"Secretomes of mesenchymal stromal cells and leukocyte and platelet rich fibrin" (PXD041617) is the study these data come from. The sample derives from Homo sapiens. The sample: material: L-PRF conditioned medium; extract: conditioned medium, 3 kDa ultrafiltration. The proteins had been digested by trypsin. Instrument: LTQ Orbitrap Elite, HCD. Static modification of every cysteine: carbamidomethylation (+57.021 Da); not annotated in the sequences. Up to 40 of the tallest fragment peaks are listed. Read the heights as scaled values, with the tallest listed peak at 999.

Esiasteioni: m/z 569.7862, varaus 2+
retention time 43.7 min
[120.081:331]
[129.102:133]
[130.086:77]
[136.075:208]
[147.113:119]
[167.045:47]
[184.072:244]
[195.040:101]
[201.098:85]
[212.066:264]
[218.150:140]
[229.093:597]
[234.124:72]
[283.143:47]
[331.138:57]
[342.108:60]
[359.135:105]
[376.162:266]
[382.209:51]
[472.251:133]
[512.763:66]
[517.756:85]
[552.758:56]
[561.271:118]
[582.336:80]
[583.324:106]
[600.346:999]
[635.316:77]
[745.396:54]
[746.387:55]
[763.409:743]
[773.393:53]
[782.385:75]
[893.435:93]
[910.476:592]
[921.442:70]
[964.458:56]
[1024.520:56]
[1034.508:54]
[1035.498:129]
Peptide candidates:
1. NNFYPREAK, 0.99
Modified residues: none
Chemical formula: C51H75N15O15
Theoretical neutral mass: 1137.5567 Da
Error: +1.0 ppm
Share of listed intensity explained: 78%
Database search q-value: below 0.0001
Neutral mass: 1137.558 Da
Peptide ends: one end was not made by the enzyme
Explained peaks: 147.11: y1, 218.15: y2, 600.35: y5, 763.41: y6, 382.21: y6(2+), 910.48: y7, 1024.52: y8, 512.76: y8(2+), 229.09: b2, 376.16: b3, 129.10: y1-H2O, 130.09: y1-NH3, 582.34: y5-H2O, 583.32: y5-NH3, 745.40: y6-H2O, 746.39: y6-NH3, 212.07: b2-NH3, 359.14: b3-NH3, 201.10: a2, 561.27: precursor-NH3(2+), 120.08: F immonium, 136.08: Y immonium